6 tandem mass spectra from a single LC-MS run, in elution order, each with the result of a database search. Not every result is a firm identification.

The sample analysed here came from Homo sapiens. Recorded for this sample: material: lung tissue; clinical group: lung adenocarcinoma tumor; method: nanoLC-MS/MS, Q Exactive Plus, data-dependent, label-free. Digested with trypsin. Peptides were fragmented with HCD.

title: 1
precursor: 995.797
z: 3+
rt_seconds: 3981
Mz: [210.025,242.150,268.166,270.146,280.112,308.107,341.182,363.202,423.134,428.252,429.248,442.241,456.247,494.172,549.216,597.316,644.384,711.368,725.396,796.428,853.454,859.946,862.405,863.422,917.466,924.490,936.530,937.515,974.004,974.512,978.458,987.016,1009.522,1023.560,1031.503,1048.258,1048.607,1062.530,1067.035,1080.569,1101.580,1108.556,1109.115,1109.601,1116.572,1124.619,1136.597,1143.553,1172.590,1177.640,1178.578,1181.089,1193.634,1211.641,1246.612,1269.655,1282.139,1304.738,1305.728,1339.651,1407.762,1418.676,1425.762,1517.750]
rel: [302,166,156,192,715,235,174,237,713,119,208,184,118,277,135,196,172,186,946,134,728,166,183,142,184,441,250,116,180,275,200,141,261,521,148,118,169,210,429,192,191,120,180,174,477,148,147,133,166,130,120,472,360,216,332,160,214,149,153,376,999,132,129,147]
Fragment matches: 1023.56 y(9), 1124.62 y(10), 1211.64 y(11), 1407.76 y(13), 859.95 y(16)²⁺, 917.47 y(17)²⁺, 974.00 y(18)²⁺, 1009.52 y(19)²⁺, 1067.04 y(20)²⁺, 1116.57 y(21)²⁺, 1181.09 y(22)²⁺, 1246.61 y(23)²⁺, 1282.14 y(24)²⁺, 1339.65 y(25)²⁺, 308.11 b(2), 423.13 b(3), 494.17 b(4), 1193.63 y(11)-H2O, 597.32 y(11)-H2O²⁺, 280.11 a(2), 242.15 int QI, 974.51 y(18)²⁺ iso1
Match: C[+57.0215]FDAMEVDALN[+0.9840]SSHPVSTPVENPAQIR
Estimated confidence: near certain
Intensity explained: 48% | Cleavages seen: 14 of 26 | Protein: Endoplasmic reticulum aminopeptidase 1 (ERAP1, Q9NZ08) | Residues: 404-430 | Species: Homo sapiens

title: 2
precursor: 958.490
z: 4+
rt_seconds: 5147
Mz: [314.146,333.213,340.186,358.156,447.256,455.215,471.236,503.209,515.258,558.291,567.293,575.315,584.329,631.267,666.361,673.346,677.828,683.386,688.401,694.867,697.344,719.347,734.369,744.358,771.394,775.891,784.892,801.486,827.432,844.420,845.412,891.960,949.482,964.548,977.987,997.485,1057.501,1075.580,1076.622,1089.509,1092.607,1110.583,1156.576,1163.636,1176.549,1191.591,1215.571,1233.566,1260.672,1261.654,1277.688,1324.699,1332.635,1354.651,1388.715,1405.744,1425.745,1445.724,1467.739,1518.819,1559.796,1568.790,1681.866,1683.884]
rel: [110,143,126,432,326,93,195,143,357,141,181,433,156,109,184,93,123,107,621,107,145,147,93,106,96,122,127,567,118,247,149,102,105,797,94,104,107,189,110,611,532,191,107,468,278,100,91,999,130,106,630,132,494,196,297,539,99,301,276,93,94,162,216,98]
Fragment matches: 333.21 y(3), 447.26 y(4), 575.32 y(5), 688.40 y(6), 801.49 y(7), 964.55 y(8), 1092.61 y(9), 1163.64 y(10), 1277.69 y(11), 1405.74 y(12), 1518.82 y(13), 455.22 b(4), 697.34 b(6), 1354.65 b(12), 677.83 b(12)²⁺, 1467.74 b(13), 734.37 b(13)²⁺, 1568.79 b(14), 784.89 b(14)²⁺, 1681.87 b(15), 891.96 b(16)²⁺, 1156.58 b(21)²⁺, 558.29 y(5)-NH3, 1075.58 y(9)-NH3, 1388.72 y(12)-NH3, 694.87 y(12)-NH3²⁺, 775.89 b(14)-H2O²⁺, 314.15 int QNA, 340.19 int EPL
Match: IDEPLEGSEDRIITITGTQDQIQNAQYLLQNSVK as its M+1 isotope
Estimated confidence: likely

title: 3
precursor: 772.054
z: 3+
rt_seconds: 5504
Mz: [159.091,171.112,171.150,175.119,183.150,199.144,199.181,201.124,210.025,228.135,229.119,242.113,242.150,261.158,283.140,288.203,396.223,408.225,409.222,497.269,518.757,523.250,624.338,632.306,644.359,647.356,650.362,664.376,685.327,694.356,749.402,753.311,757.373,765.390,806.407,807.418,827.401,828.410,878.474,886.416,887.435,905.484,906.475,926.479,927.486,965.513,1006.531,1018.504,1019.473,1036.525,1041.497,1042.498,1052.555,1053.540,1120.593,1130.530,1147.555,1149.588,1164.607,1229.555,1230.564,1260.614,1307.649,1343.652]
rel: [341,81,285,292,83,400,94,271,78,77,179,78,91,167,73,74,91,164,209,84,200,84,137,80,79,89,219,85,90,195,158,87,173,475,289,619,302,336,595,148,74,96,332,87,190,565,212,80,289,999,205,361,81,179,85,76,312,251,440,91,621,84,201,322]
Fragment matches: 175.12 y(1), 409.22 y(3), 650.36 y(5), 765.39 y(6), 878.47 y(7), 965.51 y(8), 1164.61 y(10), 664.38 b(6), 1036.53 b(9), 518.76 b(9)²⁺, 1149.59 b(10), 1147.56 y(10)-NH3, 647.36 b(6)-NH3, 1018.50 b(9)-H2O, 1019.47 b(9)-NH3, 1260.61 b(11)-NH3, 887.44 b(16)-H2O²⁺
Match: QSVHIVENEIQASIDQIFSR as its M+1 isotope
Estimated confidence: very likely
Other contenders: QSVHIVENEIQ[+0.9840]ASIDQIFSR (long shot)
Intensity explained: 38% | Cleavages seen: 9 of 19 | Protein: Golgi SNAP receptor complex member 2 (GOSR2, O14653) | Residues: 28-47 | Species: Homo sapiens

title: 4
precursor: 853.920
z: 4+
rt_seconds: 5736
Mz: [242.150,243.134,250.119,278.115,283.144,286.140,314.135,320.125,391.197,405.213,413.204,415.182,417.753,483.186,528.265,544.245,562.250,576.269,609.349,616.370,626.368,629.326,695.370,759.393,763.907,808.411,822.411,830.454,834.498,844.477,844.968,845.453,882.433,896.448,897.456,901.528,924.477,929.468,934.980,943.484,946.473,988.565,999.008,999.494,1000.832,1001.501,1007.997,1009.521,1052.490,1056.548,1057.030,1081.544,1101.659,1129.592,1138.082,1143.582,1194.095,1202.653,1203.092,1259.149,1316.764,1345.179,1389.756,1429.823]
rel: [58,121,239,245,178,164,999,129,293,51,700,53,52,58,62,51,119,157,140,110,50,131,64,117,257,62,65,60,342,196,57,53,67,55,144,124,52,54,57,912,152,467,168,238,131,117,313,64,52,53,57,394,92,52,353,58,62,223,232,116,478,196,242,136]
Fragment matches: 609.35 y(5), 834.50 y(7), 417.75 y(7)²⁺, 1389.76 y(12), 763.91 y(13)²⁺, 943.48 y(16)²⁺, 629.33 y(16)³⁺, 1008.00 y(17)²⁺, 1081.54 y(18)²⁺, 1138.08 y(19)²⁺, 1259.15 y(21)²⁺, 1345.18 y(23)²⁺, 934.98 y(16)-NH3²⁺, 999.01 y(17)-H2O²⁺, 999.49 y(17)-NH3²⁺, 1194.10 y(20)-NH3²⁺, 286.14 int GDL, 320.13 int FGD, 415.18 int GDLE
Match: [+43.0058]-AAEVYFGDLELFEPFDHPEESIPKPVHTR
Estimated confidence: very likely
Intensity explained: 38% | Cleavages seen: 10 of 28 | Protein: Zinc finger CCHC domain-containing protein 8 (ZCCHC8, Q6NZY4) | Residues: 2-30 | Species: Homo sapiens

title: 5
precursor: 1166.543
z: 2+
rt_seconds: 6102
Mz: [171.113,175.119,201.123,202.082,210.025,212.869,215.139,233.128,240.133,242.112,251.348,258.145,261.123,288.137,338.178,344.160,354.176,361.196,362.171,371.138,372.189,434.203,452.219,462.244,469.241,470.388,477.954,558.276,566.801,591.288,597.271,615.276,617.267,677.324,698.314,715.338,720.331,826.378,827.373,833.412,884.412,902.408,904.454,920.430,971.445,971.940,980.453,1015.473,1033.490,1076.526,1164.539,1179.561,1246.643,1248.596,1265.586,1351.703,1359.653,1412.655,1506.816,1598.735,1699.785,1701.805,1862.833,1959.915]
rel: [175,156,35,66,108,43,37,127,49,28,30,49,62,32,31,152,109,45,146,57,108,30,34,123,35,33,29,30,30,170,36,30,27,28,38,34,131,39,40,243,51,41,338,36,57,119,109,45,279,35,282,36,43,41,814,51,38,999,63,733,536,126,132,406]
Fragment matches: 175.12 y(1), 361.20 y(2), 462.24 y(3), 591.29 y(4), 720.33 y(5), 833.41 y(6), 904.45 y(7), 1033.49 y(8), 1164.54 y(9), 1265.59 y(10), 1412.66 y(11), 1598.74 y(12), 1699.79 y(13), 1862.83 y(14), 1959.92 y(15), 980.45 y(15)²⁺, 171.11 b(2), 258.15 b(3), 372.19 b(4), 469.24 b(5), 1015.47 y(8)-H2O, 698.31 y(11)-NH3²⁺, 971.45 y(15)-H2O²⁺, 971.94 y(15)-NH3²⁺, 240.13 b(3)-H2O, 354.18 b(4)-H2O, 452.22 b(5)-NH3, 615.28 b(6)-NH3, 715.34 b(7)-H2O, 902.41 b(8)-NH3, 202.08 int SN, 233.13 int PY-CO, 261.12 int PY, 288.14 int TW, 344.16 int PYT-H2O, 362.17 int PYT
Match: VASNPYTWFTMEALEETWR as its M+1 isotope
Estimated confidence: very likely
Intensity explained: 85% | Cleavages seen: 17 of 18 | Protein: Spectrin alpha chain, non-erythrocytic 1 (SPTAN1, Q13813) | Residues: 2162-2180 | Species: Homo sapiens

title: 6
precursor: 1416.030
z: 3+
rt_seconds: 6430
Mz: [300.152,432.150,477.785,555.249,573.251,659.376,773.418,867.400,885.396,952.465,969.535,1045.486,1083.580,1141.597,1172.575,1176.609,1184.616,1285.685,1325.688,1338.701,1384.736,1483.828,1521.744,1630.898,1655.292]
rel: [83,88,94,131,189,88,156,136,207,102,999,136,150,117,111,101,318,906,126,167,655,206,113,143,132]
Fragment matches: 659.38 y(6), 773.42 y(7), 969.54 y(9), 1083.58 y(10), 1184.62 y(11), 1285.69 y(12), 1384.74 y(13), 1483.83 y(14), 1630.90 y(15), 573.25 b(6), 885.40 b(9), 555.25 b(6)-H2O, 867.40 b(9)-H2O
Match: VTDADAPNTPAWEAVYTILNDDGGQFVVTTNPVNNDGILK as its M+1 isotope
Estimated confidence: very likely
Intensity explained: 76% | Cleavages seen: 11 of 39 | Protein: Cadherin-1 (CDH1, P12830) | Residues: 398-437 | Species: Homo sapiens